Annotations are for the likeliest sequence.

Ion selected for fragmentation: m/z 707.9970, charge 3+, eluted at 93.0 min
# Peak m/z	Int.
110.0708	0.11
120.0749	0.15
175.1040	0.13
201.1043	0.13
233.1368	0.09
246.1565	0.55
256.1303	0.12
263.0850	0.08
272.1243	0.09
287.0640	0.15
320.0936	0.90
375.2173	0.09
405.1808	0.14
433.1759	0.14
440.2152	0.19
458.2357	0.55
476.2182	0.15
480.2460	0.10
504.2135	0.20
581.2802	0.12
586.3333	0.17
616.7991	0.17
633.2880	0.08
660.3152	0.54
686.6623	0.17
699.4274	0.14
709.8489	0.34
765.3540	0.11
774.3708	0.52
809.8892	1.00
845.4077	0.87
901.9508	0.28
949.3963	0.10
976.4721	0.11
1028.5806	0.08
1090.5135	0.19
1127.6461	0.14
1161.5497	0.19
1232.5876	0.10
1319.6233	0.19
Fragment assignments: {"246.1565": "y2", "458.2357": "y4", "586.3333": "y5", "976.4721": "y8", "1090.5135": "y9", "1161.5497": "y10", "581.2802": "y10^2", "1232.5876": "y11", "616.7991": "y11^2", "1319.6233": "y12", "660.3152": "y12^2", "709.8489": "y13^2", "774.3708": "y14^2", "809.8892": "y15^2", "845.4077": "y16^2", "901.9508": "y17^2", "320.0936": "b3", "433.1759": "b4", "504.2135": "b5", "440.2152": "b5-CH4SO", "405.1808": "a4", "476.2182": "a5", "686.6623": "prec-CH4SO^3", "272.1243": "internal AAE"}
Assignment: GDM(ox)LAAEVSAANC(mmts)QLKPDAR
Estimated probability: 99%
Other possibilities: n/a
Calculated monoisotopic mass: 2120.9653 Da; Matched intensity: 81%; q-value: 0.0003; Protein: Cysteine protease inhibitor (CPI, L0HAX6); Precursor neutral mass: 2120.969 Da; Residues the ladder does not order: G1-M3, C13-L15, P17-D18, A19-R20

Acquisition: The sample analysed here came from Heligmosomoides polygyrus bakeri. The sample was digested using trypsin. Which instrument? LTQ Orbitrap Elite.